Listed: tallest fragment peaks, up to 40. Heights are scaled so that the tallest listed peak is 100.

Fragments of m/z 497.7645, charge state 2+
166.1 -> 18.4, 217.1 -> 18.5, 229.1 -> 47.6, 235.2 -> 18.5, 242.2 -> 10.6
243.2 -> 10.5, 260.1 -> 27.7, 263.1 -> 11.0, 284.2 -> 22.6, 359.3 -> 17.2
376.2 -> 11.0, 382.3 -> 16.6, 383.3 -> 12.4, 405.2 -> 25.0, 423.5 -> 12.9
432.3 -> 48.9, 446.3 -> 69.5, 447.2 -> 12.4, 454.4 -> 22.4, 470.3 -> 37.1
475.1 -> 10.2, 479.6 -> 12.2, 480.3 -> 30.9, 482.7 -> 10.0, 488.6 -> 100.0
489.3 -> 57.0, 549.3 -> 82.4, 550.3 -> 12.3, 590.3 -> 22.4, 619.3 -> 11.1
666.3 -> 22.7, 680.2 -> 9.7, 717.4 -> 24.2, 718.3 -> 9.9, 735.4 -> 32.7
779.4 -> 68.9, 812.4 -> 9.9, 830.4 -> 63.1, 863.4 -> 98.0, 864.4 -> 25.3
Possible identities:
1. YLQGSSVQL 99%
Modifications: none; Error: +1.3 ppm; Matched intensity: 48%; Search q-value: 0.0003; Protein match: Vasorin (VASN, Q6EMK4); Location: 483-491; Neutral mass: 993.514 Da; Termini: one end was not made by the enzyme
Fragment matches: 260.1 -> y2 +QL; 359.3 -> y3 +V; 446.3 -> y4 +S; 590.3 -> y6 +GS; 405.2 -> b3 +YLQ; 549.3 -> b5 +GS; 735.4 -> b7 +SV; 863.4 -> b8 +Q; 242.2 -> y2-H2O; 619.3 -> b6-NH3; 717.4 -> b7-H2O; 488.6 -> prec-H2O²⁺; 447.2 -> y4 M+1; 550.3 -> b5 M+1; 864.4 -> b8 M+1

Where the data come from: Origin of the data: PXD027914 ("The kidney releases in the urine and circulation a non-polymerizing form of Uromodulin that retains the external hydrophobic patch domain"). Sample organism: Homo sapiens. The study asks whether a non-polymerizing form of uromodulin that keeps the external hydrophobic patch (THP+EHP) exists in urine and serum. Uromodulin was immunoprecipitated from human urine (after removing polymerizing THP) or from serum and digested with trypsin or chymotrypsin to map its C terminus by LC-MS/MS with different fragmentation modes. The sample: method: Orbitrap Fusion Lumos, chymotrypsin digest, CID. Proteolysis was carried out with chymotrypsin. Fragmentation was carried out by CID. Expect fragment mass errors of up to 0.5 m/z.